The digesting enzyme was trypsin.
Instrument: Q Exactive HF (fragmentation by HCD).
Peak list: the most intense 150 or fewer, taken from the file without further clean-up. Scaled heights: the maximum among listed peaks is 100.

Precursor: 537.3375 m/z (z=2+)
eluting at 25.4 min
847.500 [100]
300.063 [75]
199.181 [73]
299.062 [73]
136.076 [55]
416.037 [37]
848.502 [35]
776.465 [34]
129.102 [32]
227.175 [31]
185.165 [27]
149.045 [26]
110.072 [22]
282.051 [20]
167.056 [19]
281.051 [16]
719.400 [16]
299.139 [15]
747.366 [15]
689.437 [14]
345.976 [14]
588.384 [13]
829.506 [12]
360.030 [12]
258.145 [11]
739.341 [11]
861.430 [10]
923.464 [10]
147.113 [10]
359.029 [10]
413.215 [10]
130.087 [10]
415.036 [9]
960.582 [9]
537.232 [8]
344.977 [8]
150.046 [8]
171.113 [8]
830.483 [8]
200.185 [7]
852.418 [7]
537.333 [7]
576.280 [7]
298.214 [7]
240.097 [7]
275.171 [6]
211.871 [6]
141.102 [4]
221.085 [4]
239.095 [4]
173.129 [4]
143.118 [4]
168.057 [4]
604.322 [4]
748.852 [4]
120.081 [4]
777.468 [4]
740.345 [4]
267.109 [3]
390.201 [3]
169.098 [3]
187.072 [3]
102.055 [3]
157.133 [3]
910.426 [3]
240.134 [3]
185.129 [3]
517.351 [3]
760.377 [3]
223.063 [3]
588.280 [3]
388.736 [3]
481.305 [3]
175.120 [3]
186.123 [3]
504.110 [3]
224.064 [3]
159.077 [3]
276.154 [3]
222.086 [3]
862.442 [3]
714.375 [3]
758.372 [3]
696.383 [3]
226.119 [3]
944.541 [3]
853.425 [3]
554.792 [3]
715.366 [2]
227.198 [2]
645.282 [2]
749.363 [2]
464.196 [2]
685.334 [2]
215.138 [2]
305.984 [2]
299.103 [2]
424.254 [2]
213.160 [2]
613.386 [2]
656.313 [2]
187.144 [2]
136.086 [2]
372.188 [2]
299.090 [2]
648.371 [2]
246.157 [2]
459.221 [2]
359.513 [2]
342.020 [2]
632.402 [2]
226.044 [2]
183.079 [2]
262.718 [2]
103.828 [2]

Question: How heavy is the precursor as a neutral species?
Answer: 1072.660 Da, where the mass equals 2 times (m/z − 1.00728).

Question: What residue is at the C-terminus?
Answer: That is lysine (K).

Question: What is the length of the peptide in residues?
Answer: Its length is 10 residues.

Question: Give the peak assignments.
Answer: 129.102 -> y1-H2O | 130.087 -> y1-NH3 | 147.113 -> y1 | 199.181 -> a2 | 200.185 -> a2 iso1 | 227.175 -> b2 | 298.214 -> b3 | 388.736 -> y7++ | 424.254 -> y8++ | 517.351 -> y4 | 588.384 -> y5 | 689.437 -> y6 | 776.465 -> y7 | 777.468 -> y7 iso1 | 830.483 -> y8-NH3 | 847.500 -> y8 | 848.502 -> y8 iso1 | 960.582 -> y9

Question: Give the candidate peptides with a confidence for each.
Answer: IIASTATIRK, very high

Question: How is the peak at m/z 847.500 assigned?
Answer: The peak at m/z 847.500 belongs to y8, i.e. the last 8 residues (ASTATIRK), charge 1+.

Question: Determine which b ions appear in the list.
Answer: b2 and b3.